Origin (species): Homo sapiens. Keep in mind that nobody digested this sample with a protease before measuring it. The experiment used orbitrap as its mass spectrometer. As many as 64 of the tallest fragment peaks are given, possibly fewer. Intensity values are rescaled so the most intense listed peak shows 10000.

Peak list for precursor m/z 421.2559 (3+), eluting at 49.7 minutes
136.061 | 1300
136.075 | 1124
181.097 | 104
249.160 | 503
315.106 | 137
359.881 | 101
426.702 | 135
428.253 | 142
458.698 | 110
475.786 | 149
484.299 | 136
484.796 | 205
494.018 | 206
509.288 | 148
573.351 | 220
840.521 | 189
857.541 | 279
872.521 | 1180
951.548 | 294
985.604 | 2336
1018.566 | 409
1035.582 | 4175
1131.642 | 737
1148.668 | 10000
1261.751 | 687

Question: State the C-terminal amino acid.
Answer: Leucine or isoleucine, written L/I.

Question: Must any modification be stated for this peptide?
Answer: Nope.

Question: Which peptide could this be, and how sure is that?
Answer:
1) IYQKRWVRL (99%)

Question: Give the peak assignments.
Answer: 1148.668 -> y8, 985.604 -> y7, 136.075 -> imm Y, 1131.642 -> y8-17, 1261.751 -> parent, 249.160 -> a2, 857.541 -> y6, 573.351 -> y4, 484.796 -> y7-17^2, 840.521 -> y6-17